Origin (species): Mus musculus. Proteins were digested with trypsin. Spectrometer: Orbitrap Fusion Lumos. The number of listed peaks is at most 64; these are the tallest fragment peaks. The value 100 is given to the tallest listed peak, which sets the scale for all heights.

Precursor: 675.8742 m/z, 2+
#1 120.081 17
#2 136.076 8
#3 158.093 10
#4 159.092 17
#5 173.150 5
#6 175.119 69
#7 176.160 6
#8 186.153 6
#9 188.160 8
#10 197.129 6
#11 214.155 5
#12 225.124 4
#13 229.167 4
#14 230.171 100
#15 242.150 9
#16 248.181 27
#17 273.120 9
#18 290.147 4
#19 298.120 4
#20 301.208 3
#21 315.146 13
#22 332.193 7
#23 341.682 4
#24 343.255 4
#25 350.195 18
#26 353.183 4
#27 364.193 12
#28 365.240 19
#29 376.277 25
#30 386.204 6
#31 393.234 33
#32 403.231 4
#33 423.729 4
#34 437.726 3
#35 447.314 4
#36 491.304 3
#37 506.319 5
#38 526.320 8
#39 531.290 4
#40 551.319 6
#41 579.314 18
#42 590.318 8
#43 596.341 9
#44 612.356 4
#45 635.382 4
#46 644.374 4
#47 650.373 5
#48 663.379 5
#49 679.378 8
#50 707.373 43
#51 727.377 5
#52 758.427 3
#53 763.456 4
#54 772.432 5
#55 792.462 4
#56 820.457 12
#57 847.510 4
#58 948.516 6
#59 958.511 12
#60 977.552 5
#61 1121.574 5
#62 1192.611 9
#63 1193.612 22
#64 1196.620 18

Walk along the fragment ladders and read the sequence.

The 2+ precursor at m/z 675.8742 corresponds to a neutral mass of 1349.734 Da.

With water plus a proton (19.018) as the starting point, the y ladder from the C-terminus reads:
y1 175.119: +156.101 = R
y2 290.147: +115.028 = D
y3 403.231: +113.084 = L/I
y4 531.290: +128.059 = Q
y5 644.374: +113.084 = L/I
y6 772.432: +128.058 = Q
y7 958.511: +186.079 = W
Step from the last y ion to MH+: 392.23 = Y with the terminal +229.16

Beginning at a proton (1.007), read the b ions from the N-terminus:
b1 393.234: +392.227 = Y with the terminal +229.16
b2 579.314: +186.080 = W
b3 707.373: +128.059 = Q
b4 820.457: +113.084 = L/I
b5 948.516: +128.059 = Q
MH+ less water exceeds the last b ion by 384.21, corresponding to residues not identified by this step

The matching peptide is (+229.16)-YWQIQLDR; 1349.729 Da is its calculated mass. Note that the steps do not separate L from I.

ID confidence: very strong, 99%
Annotated peaks: y1 175.119, y2 290.147, y3 403.231, y4 531.290, y5 644.374, y6 772.432, y7 958.511, b1 393.234, b2 579.314, b3 707.373, b4 820.457, b5 948.516, y1-NH3 158.093, y2-NH3 273.120, y3-NH3 386.204, a1 365.240, a2 551.319, a3 679.378, a4 792.462, internal QI-CO 214.155, internal QI 242.150, internal WQ 315.146, imm(Y) 136.076, imm(W) 159.092, whole tag 230.171